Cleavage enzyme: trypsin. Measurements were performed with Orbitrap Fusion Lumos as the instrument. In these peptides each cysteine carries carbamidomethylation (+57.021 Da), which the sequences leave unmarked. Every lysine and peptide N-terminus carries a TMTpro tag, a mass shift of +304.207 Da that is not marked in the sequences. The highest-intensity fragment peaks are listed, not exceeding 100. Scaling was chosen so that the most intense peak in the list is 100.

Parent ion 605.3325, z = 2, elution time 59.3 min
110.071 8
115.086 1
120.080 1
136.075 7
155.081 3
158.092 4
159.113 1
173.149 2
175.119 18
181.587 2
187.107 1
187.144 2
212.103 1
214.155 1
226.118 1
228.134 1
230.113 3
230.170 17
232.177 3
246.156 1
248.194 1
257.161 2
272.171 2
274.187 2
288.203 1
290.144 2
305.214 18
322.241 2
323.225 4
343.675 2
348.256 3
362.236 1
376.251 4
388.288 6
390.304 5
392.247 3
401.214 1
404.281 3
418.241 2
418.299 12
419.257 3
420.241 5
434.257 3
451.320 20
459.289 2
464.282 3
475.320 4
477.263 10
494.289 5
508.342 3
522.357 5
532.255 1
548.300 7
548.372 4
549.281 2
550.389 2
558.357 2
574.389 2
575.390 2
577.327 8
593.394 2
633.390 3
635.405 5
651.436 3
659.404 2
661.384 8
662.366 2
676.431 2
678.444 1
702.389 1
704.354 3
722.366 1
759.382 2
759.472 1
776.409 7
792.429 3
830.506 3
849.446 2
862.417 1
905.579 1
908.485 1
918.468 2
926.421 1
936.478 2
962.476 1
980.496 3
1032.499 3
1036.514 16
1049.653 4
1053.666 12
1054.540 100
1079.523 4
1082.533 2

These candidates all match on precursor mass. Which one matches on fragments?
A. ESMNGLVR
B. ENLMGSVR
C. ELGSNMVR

B, ENLMGSVR.

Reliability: firm, 99%
Ion assignments: 175.119 [y1] | 305.214 [intact tag] | 661.384 [b3] | 548.300 [b2] | 776.409 [y7] | 158.092 [y1-NH3] | 792.429 [b4] | 434.257 [b1] | 633.390 [a3] | 759.382 [y7-NH3] | 418.241 [y4] | 936.478 [b6] | 274.187 [y2] | 549.281 [y5] | 849.446 [b5] | 918.468 [b6-H2O] | 257.161 [y2-NH3] | 662.366 [y6] | 401.214 [y4-NH3] | 532.255 [y5-NH3] | 908.485 [a6]